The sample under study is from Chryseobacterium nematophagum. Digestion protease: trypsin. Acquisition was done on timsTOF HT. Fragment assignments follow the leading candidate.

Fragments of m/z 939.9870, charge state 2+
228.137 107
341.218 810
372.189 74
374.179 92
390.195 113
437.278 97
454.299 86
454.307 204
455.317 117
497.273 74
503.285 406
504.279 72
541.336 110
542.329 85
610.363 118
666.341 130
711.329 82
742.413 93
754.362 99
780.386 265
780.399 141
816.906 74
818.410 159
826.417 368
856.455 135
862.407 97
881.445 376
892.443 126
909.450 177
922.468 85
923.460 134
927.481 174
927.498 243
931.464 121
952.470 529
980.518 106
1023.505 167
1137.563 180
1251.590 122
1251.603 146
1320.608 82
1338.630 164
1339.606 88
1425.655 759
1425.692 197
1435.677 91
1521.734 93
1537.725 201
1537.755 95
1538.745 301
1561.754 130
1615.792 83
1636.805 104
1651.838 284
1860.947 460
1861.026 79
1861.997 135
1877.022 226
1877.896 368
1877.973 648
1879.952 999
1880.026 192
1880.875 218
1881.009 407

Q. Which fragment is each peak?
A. y3 at 390.195, y4 at 503.285, y5 at 666.341, y6 at 780.386, y7 at 881.445, y8 at 952.470, y9 at 1023.505, y10 at 1137.563, y11 at 1251.590, y12 at 1338.630, y13 at 1425.655, y14 at 1538.745, y15 at 1651.838, y15++ at 826.417, b2 at 228.137, b3 at 341.218, b4 at 454.299, b5 at 541.336, b7 at 742.413, b8 at 856.455, b9 at 927.498, y3-H2O at 372.189, y12-H2O at 1320.608, y14-NH3 at 1521.734, b4-NH3 at 437.278, b6-H2O at 610.363, b10-H2O at 980.518, p-NH3++ at 931.464

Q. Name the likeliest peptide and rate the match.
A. NILLSSNNAATNYLQDK
P(correct): 0.99
Other candidates: nothing close

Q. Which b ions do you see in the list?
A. b2, b3, b4, b5, b7, b8 and b9.

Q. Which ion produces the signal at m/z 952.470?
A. Ion y8 is the peak at m/z 952.470: the last 8 residues (ATNYLQDK), charge 1+.

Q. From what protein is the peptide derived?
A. DUF4197 domain-containing protein (D1632_13285, A0A3M7L975), residues 160 to 176.

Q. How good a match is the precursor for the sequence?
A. Expected m/z 939.9814; deviation +5.9 ppm.